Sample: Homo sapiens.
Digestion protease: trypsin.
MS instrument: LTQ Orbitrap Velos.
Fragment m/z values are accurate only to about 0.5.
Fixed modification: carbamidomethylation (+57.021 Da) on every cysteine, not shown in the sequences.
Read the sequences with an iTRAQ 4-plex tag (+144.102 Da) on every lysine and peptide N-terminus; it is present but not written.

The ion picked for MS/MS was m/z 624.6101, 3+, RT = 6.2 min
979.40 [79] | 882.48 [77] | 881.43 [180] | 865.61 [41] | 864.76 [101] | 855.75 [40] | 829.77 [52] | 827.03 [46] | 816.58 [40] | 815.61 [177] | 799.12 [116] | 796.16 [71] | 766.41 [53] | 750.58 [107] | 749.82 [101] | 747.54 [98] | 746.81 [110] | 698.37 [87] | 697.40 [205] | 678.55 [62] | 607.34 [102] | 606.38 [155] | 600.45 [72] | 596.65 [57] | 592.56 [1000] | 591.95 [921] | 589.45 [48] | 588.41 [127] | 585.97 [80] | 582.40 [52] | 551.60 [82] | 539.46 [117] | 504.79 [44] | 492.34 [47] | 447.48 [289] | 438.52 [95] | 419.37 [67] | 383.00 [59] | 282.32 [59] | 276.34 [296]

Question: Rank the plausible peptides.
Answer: HHYDS(ph)DEKSETR, very strong, 98%

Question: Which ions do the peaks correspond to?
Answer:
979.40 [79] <b6+> | 882.48 [77] <b6-H3PO4+ isotope> | 881.43 [180] <b6-H3PO4+> | 865.61 [41] <none> | 864.76 [101] <none> | 855.75 [40] <none> | 829.77 [52] <none> | 827.03 [46] <none> | 816.58 [40] <none> | 815.61 [177] <none> | 799.12 [116] <b10++> | 796.16 [71] <y11++> | 766.41 [53] <b5-H3PO4+> | 750.58 [107] <none> | 749.82 [101] <b10-H3PO4++> | 747.54 [98] <none> | 746.81 [110] <none> | 698.37 [87] <b4+ isotope> | 697.40 [205] <b4+> | 678.55 [62] <y10-H3PO4++> | 607.34 [102] <none> | 606.38 [155] <none> | 600.45 [72] <none> | 596.65 [57] <none> | 592.56 [1000] <none> | 591.95 [921] <p-H3PO4+++> | 589.45 [48] <none> | 588.41 [127] <y8++> | 585.97 [80] <none> | 582.40 [52] <b3+> | 551.60 [82] <none> | 539.46 [117] <y8-H3PO4++> | 504.79 [44] <y7++> | 492.34 [47] <y4+> | 447.48 [289] <y6++> | 438.52 [95] <y6-H2O++> | 419.37 [67] <b2+> | 383.00 [59] <y5++> | 282.32 [59] <b1+> | 276.34 [296] <y2+>

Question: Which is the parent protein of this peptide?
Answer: ATP-dependent RNA helicase DDX50 (DDX50, Q9BQ39), residues 37 to 48.